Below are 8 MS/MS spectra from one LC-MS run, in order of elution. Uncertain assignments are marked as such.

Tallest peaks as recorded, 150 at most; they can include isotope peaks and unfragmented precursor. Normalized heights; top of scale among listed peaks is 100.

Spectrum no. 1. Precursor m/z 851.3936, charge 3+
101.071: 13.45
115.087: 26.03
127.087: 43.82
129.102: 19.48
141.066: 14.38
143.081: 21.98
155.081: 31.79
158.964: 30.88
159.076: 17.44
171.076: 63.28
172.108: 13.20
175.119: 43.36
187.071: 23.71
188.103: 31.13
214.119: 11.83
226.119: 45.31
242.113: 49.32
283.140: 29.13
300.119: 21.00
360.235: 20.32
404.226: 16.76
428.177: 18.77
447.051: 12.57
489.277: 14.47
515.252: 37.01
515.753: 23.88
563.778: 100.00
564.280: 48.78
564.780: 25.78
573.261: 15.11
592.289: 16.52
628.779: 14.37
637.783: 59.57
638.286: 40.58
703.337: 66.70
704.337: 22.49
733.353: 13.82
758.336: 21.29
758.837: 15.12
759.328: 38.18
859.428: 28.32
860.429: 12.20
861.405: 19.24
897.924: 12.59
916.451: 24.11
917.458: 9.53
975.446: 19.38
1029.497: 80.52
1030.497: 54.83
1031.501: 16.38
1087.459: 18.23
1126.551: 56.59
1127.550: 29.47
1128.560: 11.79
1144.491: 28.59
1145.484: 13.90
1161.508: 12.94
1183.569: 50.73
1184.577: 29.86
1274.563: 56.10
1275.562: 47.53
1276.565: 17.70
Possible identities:
  GESGNKGEP(ox)GSAGPQGPP(ox)GPSGEEGKR, 70%
  something else, 30%
Observed mass: 2551.159 Da
Fragment matches:
- y11++, 563.78
- y10, 1029.50
- internal P(ox)G, 171.08
- y11, 1126.55
- y10 M+1, 1030.50
- y12, 1183.57
- internal GPS, 242.11
- y11++ M+1, 564.28
- internal PQ, 226.12
- internal GP-CO, 127.09
- y1, 175.12
- b8, 759.33
- y10++, 515.25
- internal GP, 155.08
- y12 M+1, 1184.58
- y11 M+1, 1127.55
- internal GPQ, 283.14
- b13, 1144.49
- y8, 859.43
- y11++ M+2, 564.78
- y9, 916.45
- y10++ M+1, 515.75
- b2, 187.07
- internal P(ox)G-CO, 143.08
- internal GEP(ox), 300.12
- y3, 360.24
- b9-NH3++, 428.18
- b12, 1087.46
- a2, 159.08
- y12++, 592.29
- y10 M+2, 1031.50
- b6, 573.26
- y4, 489.28
- y15++, 733.35
- immonium Q, 101.07
- y3-NH3++, 172.11
- y8 M+1, 860.43
- y11 M+2, 1128.56
- y9 M+1, 917.46

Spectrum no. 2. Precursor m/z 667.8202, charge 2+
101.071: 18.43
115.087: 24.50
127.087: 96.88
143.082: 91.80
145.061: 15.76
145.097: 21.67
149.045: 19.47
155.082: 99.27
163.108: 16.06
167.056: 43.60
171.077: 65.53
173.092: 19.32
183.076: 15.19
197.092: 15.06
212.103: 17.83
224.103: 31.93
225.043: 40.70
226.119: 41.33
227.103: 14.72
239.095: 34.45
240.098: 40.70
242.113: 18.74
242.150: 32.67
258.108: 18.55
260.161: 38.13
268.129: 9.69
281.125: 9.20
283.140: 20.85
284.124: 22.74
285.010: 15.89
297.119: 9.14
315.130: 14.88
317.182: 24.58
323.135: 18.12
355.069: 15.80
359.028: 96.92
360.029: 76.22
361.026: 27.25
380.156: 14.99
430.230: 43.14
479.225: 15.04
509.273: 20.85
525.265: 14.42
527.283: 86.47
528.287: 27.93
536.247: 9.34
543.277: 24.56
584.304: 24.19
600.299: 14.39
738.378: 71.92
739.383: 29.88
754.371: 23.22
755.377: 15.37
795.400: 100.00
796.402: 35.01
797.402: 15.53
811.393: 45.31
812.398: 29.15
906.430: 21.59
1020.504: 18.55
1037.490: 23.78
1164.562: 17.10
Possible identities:
  GP(ox)SGPQGPGGPP(ox)GP(ox)K, 75%
  something else, 25%
Observed mass: 1333.626 Da
Fragment matches:
- y9, 795.40
- a2, 143.08
- y5, 527.28
- y8, 738.38
- b2, 171.08
- y4, 430.23
- b3-H2O, 240.10
- y2, 260.16
- y9 M+1, 796.40
- y2-H2O, 242.15
- internal SGP-H2O, 224.10
- y8 M+1, 739.38
- y5 M+1, 528.29
- y3, 317.18
- y6, 584.30
- internal P(ox)GP(ox), 284.12
- y10-NH3, 906.43
- internal GPQ, 283.14
- internal SGP, 242.11
- b3, 258.11
- y11, 1020.50
- immonium Q, 101.07
- internal GPG, 212.10
- y13, 1164.56
- y9 M+2, 797.40
- internal PGGPP(ox)G, 479.23
- b4, 315.13
- internal GPP(ox), 268.13
- b4-H2O, 297.12

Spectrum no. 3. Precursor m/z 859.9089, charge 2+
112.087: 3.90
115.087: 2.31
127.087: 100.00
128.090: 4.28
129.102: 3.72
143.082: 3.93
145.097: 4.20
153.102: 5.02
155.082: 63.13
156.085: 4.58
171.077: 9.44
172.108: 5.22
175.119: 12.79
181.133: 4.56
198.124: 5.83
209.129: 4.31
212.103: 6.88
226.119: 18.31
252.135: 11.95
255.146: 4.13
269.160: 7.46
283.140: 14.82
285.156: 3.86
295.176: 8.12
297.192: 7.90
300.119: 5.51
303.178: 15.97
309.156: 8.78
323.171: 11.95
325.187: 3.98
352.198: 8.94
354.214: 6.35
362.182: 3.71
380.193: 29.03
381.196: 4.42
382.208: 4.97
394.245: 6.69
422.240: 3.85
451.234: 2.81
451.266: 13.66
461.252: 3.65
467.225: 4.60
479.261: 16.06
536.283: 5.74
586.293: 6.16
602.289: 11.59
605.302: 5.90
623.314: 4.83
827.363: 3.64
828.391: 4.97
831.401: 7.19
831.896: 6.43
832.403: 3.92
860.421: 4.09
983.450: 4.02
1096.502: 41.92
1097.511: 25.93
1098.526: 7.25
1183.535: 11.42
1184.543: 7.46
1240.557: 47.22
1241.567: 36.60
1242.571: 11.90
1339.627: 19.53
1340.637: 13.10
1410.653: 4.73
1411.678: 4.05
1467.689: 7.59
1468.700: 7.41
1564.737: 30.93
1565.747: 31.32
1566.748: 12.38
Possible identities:
  GPPGPP(ox)GSSGPP(ox)GP(ox)AGATGR, 15%
  GPPGPP(ox)GSSGP(ox)P(ox)GPAGATGR, 10%
  GPPGP(ox)P(ox)GSSGPP(ox)GPAGATGR, 5%
  something else, 70%
Observed mass: 1717.803 Da
Fragment matches (top candidate):
- a2, 127.09
- b2, 155.08
- b15-H2O, 1240.56
- b15-H2O M+1, 1241.57
- y18 M+1, 1565.75
- y18, 1564.74
- y1, 175.12
- y18 M+2, 1566.75
- b3, 252.14
- b15-H2O M+2, 1242.57
- y14-NH3, 1183.54
- internal P(ox)G, 171.08
- b4, 309.16
- y17, 1467.69
- y14-NH3 M+1, 1184.54
- y17 M+1, 1468.70
- y19++, 831.40
- y19++ M+1, 831.90
- y16, 1410.65
- b2 M+1, 156.09
- a2 M+1, 128.09
- internal P(ox)G-CO, 143.08
- y19++ M+2, 832.40
- immonium R-NH3, 112.09
- y5, 461.25

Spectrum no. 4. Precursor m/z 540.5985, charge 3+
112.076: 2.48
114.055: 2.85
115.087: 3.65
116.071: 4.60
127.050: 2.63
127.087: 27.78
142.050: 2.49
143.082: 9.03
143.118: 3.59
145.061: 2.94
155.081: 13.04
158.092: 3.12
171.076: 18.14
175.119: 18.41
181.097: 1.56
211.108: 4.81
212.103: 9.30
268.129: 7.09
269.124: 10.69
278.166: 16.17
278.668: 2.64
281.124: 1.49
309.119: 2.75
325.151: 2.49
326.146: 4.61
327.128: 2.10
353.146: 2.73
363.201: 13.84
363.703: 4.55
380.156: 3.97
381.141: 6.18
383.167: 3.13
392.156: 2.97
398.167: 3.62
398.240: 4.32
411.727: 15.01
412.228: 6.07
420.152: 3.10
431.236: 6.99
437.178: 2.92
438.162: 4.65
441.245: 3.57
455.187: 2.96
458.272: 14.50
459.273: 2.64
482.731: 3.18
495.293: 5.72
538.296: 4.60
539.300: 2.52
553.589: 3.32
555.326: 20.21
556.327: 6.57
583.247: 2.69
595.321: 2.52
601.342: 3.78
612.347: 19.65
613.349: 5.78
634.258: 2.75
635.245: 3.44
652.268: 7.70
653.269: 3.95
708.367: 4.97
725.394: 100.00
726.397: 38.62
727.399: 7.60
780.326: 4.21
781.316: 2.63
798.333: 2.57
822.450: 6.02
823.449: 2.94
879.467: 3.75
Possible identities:
  GPNGEAGSAGPP(ox)GPP(ox)GLR, 75%
  something else, 25%
Observed mass: 1618.774 Da
Fragment matches:
- y7, 725.39
- y7 M+1, 726.40
- a2, 127.09
- y5, 555.33
- y6, 612.35
- y1, 175.12
- internal P(ox)G, 171.08
- y5++, 278.17
- y8++, 411.73
- y4, 458.27
- y7++, 363.20
- b2, 155.08
- b3, 269.12
- internal PN, 212.10
- internal P(ox)G-CO, 143.08
- b8-H2O, 652.27
- y7 M+2, 727.40
- internal GPP(ox), 268.13
- y5 M+1, 556.33
- y8++ M+1, 412.23
- y8, 822.45
- y6 M+1, 613.35
- y7-NH3, 708.37
- internal PP(ox), 211.11
- b5-NH3, 438.16
- b4, 326.15
- y5-NH3, 538.30
- y7++ M+1, 363.70
- b10-H2O, 780.33
- b8-H2O M+1, 653.27
- y9, 879.47
- internal PNGE, 398.17
- y4-NH3, 441.25
- y1-NH3, 158.09
- b5, 455.19
- internal GS, 145.06
- y8 M+1, 823.45
- b5-H2O, 437.18
- b4-NH3, 309.12
- b7, 583.25
- y4 M+1, 459.27
- y5++ M+1, 278.67
- b10-NH3, 781.32
- internal GS-H2O, 127.05
- b10, 798.33
- y5-NH3 M+1, 539.30
- y6-NH3, 595.32
- internal GPP(ox)G, 325.15

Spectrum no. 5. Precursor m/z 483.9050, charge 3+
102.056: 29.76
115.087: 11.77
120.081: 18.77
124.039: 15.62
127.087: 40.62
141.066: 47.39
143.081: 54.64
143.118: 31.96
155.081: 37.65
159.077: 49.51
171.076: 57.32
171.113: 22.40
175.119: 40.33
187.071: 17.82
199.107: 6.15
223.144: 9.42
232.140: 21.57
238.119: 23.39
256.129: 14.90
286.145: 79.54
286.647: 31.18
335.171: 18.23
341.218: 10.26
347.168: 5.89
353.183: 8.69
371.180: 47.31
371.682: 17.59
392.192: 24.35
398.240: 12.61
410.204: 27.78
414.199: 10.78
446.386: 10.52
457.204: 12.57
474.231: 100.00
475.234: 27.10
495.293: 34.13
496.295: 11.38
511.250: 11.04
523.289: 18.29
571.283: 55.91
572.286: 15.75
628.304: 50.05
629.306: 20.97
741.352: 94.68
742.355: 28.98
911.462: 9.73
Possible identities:
  GEPGPTGLP(ox)GPP(ox)GER, 35%
  GEPGPTGIP(ox)GPP(ox)GER, 35%
  something else, 30%
Observed mass: 1448.693 Da
Fragment matches (top candidate):
- y4, 474.23
- y7, 741.35
- y5++, 286.15
- internal P(ox)G, 171.08
- y5, 571.28
- internal P(ox)G-CO, 143.08
- y6, 628.30
- a2, 159.08
- y7++, 371.18
- internal PG-CO, 127.09
- y1, 175.12
- internal PG, 155.08
- internal GL-CO, 143.12
- y5++ M+1, 286.65
- immonium E, 102.06
- y7 M+1, 742.36
- internal PGPTG, 410.20
- y4 M+1, 475.23
- internal GL, 171.11
- y6 M+1, 629.31
- internal PGPTGL, 523.29
- b2, 187.07
- y7++ M+1, 371.68
- y5 M+1, 572.29
- a3, 256.13
- y4-NH3, 457.20
- y9, 911.46
- internal PGPT, 353.18
- internal PT, 199.11

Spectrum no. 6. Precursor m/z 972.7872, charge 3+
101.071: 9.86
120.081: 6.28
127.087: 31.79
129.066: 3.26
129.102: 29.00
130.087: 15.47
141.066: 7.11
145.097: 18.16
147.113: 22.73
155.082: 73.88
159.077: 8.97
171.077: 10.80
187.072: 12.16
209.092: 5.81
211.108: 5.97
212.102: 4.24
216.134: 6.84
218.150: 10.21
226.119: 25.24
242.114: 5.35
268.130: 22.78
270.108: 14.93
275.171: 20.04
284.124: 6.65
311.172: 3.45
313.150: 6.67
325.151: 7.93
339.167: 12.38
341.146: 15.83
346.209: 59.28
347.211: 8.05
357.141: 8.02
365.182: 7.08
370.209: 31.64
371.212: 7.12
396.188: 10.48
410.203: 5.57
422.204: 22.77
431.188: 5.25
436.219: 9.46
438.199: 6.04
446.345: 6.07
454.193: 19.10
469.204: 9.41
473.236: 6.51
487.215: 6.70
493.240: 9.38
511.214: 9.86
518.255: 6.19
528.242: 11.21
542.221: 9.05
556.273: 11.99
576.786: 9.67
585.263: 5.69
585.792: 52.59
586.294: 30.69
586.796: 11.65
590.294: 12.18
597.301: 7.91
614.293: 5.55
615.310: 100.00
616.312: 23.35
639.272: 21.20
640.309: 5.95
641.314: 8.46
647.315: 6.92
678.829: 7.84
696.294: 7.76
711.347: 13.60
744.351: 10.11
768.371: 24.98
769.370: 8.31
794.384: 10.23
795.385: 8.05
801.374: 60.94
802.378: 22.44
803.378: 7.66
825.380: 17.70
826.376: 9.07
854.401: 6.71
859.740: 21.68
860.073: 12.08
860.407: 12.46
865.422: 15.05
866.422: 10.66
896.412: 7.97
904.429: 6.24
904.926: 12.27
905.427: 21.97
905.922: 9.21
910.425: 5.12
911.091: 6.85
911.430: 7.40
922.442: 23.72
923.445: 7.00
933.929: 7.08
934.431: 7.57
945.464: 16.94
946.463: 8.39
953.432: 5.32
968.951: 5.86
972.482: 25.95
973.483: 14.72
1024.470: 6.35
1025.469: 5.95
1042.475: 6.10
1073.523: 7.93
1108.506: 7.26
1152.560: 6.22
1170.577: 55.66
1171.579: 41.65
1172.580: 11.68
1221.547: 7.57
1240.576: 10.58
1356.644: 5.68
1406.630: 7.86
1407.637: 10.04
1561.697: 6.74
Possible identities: not identified
Observed mass: 2915.340 Da

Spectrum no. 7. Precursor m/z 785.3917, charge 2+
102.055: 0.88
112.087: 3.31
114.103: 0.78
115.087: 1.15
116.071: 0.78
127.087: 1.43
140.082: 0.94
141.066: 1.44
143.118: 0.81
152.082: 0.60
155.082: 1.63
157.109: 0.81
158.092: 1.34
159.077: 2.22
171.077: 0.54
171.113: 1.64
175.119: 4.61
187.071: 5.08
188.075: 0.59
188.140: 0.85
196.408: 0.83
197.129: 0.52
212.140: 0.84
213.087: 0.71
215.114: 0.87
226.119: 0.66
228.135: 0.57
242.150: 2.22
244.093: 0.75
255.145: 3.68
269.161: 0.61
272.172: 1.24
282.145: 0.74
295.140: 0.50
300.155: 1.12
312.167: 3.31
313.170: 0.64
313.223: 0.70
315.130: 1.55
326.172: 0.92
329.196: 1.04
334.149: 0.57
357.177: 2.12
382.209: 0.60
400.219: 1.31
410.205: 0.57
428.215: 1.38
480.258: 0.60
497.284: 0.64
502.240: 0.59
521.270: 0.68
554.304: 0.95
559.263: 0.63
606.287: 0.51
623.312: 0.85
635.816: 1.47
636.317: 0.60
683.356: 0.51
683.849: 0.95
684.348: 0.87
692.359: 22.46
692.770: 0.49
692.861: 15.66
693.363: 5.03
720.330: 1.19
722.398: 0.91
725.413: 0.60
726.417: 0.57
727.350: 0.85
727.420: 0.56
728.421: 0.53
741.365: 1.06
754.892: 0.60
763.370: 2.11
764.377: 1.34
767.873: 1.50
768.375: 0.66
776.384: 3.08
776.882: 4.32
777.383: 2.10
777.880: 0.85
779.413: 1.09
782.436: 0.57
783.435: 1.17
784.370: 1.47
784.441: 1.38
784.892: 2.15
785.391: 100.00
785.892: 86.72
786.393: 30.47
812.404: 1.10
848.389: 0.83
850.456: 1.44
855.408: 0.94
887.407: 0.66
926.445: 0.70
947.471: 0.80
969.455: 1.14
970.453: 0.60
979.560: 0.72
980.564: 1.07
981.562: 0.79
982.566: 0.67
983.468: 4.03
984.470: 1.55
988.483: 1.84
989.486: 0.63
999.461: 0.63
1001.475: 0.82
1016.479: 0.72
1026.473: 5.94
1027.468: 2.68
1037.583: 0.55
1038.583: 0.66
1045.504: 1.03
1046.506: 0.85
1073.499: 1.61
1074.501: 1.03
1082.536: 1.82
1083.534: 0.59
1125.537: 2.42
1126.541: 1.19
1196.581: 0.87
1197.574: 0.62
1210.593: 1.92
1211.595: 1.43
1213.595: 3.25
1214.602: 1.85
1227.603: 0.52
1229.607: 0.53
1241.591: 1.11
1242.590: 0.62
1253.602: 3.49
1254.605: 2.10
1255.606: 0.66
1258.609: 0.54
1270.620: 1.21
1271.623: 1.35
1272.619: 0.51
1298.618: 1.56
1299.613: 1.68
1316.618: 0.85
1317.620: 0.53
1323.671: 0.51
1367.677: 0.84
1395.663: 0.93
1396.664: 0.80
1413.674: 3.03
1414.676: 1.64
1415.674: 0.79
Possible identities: unassigned
Observed mass: 1568.769 Da

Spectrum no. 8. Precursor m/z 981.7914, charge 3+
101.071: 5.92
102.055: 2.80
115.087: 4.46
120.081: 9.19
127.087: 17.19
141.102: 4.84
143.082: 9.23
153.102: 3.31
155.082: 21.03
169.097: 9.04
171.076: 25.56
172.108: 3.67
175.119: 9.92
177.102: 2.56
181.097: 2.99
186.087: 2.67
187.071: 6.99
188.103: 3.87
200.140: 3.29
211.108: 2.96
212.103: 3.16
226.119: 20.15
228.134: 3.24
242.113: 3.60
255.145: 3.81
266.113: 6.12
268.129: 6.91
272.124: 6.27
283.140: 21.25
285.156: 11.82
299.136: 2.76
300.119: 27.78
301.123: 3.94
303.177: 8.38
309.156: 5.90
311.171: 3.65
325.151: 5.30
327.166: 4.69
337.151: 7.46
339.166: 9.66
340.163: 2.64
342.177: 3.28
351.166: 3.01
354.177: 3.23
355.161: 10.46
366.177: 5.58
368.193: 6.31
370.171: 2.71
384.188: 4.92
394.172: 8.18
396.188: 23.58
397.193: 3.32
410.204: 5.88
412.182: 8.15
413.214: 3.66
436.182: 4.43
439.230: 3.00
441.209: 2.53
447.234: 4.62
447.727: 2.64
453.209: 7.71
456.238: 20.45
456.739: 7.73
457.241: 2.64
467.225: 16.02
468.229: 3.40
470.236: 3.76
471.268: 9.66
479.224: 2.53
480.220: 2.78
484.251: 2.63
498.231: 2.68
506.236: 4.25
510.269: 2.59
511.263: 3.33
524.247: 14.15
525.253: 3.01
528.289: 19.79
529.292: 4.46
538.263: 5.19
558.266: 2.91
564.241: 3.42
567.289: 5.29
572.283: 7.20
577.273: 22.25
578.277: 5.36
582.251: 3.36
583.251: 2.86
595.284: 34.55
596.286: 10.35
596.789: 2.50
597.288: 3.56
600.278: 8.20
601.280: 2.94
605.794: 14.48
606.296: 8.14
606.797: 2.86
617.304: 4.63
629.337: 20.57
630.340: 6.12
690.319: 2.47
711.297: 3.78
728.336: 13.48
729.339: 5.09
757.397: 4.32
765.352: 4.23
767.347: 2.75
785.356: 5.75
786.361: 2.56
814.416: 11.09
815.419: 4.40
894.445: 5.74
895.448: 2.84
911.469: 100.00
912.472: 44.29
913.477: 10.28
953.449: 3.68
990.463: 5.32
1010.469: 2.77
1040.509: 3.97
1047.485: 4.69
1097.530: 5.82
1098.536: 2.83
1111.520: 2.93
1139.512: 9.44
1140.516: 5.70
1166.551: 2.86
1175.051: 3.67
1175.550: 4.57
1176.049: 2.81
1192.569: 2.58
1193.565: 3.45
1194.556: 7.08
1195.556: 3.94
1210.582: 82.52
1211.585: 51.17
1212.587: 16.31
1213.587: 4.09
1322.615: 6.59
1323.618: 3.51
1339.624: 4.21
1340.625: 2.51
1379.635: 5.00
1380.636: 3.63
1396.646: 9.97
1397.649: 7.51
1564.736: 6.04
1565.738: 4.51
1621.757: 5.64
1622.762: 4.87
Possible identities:
  GPP(ox)GAAGAP(ox)GPQGFQGPAGEP(ox)GEPGQTGPAGAR, 70%
  something else, 30%
Observed mass: 2942.352 Da
Fragment matches:
- y10, 911.47
- y13, 1210.58
- y13 M+1, 1211.59
- y10 M+1, 912.47
- b8, 595.28
- internal GEP(ox), 300.12
- internal P(ox)G, 171.08
- b5, 396.19
- b8-H2O, 577.27
- internal GPQ, 283.14
- b2, 155.08
- y7, 629.34
- y10++, 456.24
- internal PQ, 226.12
- y6, 528.29
- a2, 127.09
- y13 M+2, 1212.59
- b6, 467.23
- y13++, 605.79
- b7, 524.25
- y9, 814.42
- internal PAGE, 355.16
- b8 M+1, 596.29
- y10 M+2, 913.48
- y15, 1396.65
- y1, 175.12
- y5, 471.27
- internal PP(ox)GA, 339.17
- internal AA, 143.08
- immonium F, 120.08
- internal PA, 169.10
- y3, 303.18
- internal P(ox)GPQGF, 600.28
- internal EPGQ, 412.18
- y13++ M+1, 606.30
- y10++ M+1, 456.74
- internal P(ox)GPQG, 453.21
- y15 M+1, 1397.65
- b14, 1194.56
- internal GE, 187.07
- b3, 268.13
- b15, 1322.62
- a5, 368.19
- y7 M+1, 630.34
- y17, 1564.74
- immonium Q, 101.07
- internal PP(ox)GAA, 410.20
- y12, 1097.53
- y10-NH3, 894.45
- y18, 1621.76
- b8-H2O M+1, 578.28
- b12, 990.46
- b4, 325.15
- a8, 567.29
- internal PGQTGP, 538.26
- b16, 1379.64
- internal PGQT, 384.19
- y18 M+1, 1622.76
- internal PA-CO, 141.10
- internal TGPA, 327.17
- b13, 1047.49
- y10-H2O++, 447.23
- y25++ M+1, 1175.55
- y17 M+1, 1565.74
- internal AA-CO, 115.09
- y6 M+1, 529.29
- y9 M+1, 815.42
- y8, 757.40
- b7-H2O, 506.24
- b10, 765.35
- y14, 1339.62
- y13 M+3, 1213.59
- y11, 1040.51
- internal GEP(ox) M+1, 301.12
- b14 M+1, 1195.56
- y25++, 1175.05
- b16 M+1, 1380.64
- internal P(ox)GA, 242.11
- b8 M+2, 597.29
- b15 M+1, 1323.62
- y13-NH3, 1193.57
- b6 M+1, 468.23
- internal P(ox)GEPGQ, 582.25
- y6-NH3, 511.26
- b5 M+1, 397.19
- internal QGPA, 354.18
- b7 M+1, 525.25
- a6, 439.23
- internal PP(ox), 211.11
- internal P(ox)GPQGF M+1, 601.28
- internal PQGFQ, 558.27
- y13++ M+2, 606.80
- y10-NH3 M+1, 895.45
- y12 M+1, 1098.54
- y25++ M+2, 1176.05
- immonium E, 102.06
- internal GAP(ox)G, 299.14
- internal P(ox)GAAG, 370.17
- internal QG, 186.09
- internal GPQG, 340.16
- y10-NH3++, 447.73
- y10++ M+2, 457.24
- y13-H2O, 1192.57
- internal PGQTG, 441.21
- y14 M+1, 1340.63
- b9-H2O, 690.32

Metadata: The biological source of the sample is Homo sapiens. Sample conditions: material: Achilles tendon; extract: fascicle (laser capture). The protease used was trypsin. Note that the instrument was Q Exactive.